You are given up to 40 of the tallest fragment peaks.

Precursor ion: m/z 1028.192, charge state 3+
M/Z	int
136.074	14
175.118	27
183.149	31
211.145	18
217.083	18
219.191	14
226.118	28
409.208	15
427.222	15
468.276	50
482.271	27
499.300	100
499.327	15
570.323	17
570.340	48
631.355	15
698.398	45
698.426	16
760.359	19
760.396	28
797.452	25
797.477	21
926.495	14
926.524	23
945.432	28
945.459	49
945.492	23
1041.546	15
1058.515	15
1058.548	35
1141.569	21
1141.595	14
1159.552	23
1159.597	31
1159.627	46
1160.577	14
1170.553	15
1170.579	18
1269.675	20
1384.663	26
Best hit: [+304.2054]-YYEGQLTPISEIDVEDEVQAPQVR
Estimated confidence: 0.99
PTMs: an iTRAQ 8-plex tag on the N-terminus; Molecular formula: C129[13C]7H212N33[15N]O47; Calculated mass: 3081.5449 Da; Share of listed intensity explained: 65%; Backbone bonds with an ion: 14 of 23; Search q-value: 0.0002; Order taken from the database: Y2-E3, G4-Q5, P8-I12, D13-V14, P21-V23
Fragment ions: imm(Y) (136.07); y1 (175.12); int(PI-CO) (183.15); int(PI) (211.15); int(SE) (217.08); int(PQ) (226.12); int(PISE) (427.22); b1 (468.28); y4-NH3 (482.27); y4 (499.30); y5 (570.34); y6 (698.40); b3 (760.40); y7 (797.45); y8 (926.50); b5 (945.46); y9 (1041.55); b6 (1058.55); b7-H2O (1141.60); b7 (1159.60); y10 (1170.58); y12 (1384.66)

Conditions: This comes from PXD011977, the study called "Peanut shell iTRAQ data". Species sampled: Arachis hypogaea. Sample conditions: run type: fraction series; material: shell; extract: high-pH reversed-phase peptide fraction; itraq channels: mixed treatment conditions. The protein sample was treated with trypsin for digestion. Instrument for these spectra: TripleTOF 5600.